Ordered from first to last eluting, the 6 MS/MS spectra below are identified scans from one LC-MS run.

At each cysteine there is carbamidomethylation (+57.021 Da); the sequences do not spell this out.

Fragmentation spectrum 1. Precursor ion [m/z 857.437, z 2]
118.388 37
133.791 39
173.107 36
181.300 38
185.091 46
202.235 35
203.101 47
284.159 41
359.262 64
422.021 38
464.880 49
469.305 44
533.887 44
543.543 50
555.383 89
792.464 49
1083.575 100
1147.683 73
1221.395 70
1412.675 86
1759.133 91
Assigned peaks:
359.262: y3
555.383: y5
1083.575: y10
1412.675: y13
203.101: b2
185.091: b2-H2O
284.159: b3-H2O
Shortlist:
#1 TTVEAENNDGQPVLVK	fairly high

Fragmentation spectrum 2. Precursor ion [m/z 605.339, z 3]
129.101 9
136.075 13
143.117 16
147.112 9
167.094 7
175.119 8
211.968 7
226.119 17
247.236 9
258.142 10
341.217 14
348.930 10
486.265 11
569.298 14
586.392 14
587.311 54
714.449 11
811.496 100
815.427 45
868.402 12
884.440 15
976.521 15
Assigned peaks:
147.112: y1
586.392: y5
714.449: y6
811.496: y7
486.265: b4
587.311: b5
815.427: b7
129.101: y1-H2O
258.142: y2-NH3
569.298: b5-H2O
884.440: b8-H2O
226.119: internal PQ
341.217: internal QIV
Shortlist:
#1 RSELTIDSTPQIVVQK	fairly high

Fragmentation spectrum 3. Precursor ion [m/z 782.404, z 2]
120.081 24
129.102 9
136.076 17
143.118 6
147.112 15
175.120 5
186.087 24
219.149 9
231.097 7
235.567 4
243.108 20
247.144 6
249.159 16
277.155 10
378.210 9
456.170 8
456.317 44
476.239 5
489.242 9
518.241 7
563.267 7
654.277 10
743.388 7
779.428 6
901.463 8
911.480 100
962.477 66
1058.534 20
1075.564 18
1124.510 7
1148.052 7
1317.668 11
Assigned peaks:
147.112: y1
476.239: y4
563.267: y5
962.477: y9
1075.564: y10
1317.668: y12
247.144: b2
489.242: b4
129.102: y1-H2O
1058.534: y10-NH3
219.149: a2
120.081: Imm-F
Shortlist:
#1 FVNQIGQTLSAEEK	fairly high

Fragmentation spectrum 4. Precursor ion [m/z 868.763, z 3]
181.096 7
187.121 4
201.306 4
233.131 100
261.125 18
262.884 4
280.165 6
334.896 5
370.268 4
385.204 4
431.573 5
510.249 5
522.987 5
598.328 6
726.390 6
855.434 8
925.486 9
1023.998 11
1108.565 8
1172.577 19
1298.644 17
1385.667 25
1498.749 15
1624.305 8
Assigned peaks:
598.328: y5
726.390: y6
925.486: y8
1298.644: y12
1385.667: y13
1498.749: y14
1023.998: y19++
1172.577: y22++
261.125: b2
233.131: a2
385.204: internal PTVS
Shortlist:
#1 M[Oxidation]LPTVSSVQM[Oxidation]ISSSQAAQQSLNHK	fairly high

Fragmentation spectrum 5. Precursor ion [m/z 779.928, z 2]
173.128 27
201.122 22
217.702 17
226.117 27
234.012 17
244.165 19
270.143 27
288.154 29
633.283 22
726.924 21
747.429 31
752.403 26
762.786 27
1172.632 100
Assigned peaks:
747.429: y7
1172.632: y11
201.122: b2
288.154: b3
270.143: b3-H2O
173.128: a2
226.117: internal PQ
Shortlist:
#1 TVSVPQEAPFSAVVK	fairly high

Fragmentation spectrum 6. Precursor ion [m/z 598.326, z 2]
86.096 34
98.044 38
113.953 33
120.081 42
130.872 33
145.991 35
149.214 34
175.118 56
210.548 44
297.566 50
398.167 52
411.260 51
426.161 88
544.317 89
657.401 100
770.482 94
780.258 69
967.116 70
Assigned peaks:
175.118: y1
544.317: y4
657.401: y5
770.482: y6
426.161: b4
398.167: a4
86.096: Imm-L/I
Shortlist:
#1 [Gln->pyro-Glu]-QGEQLLQQIR	fairly high

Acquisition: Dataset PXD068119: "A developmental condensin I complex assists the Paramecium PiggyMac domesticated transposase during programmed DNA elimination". The biological source of the sample is Paramecium tetraurelia. Enzymatic digestion was performed using trypsin. Mass spectrometer used: timsTOF Pro 2.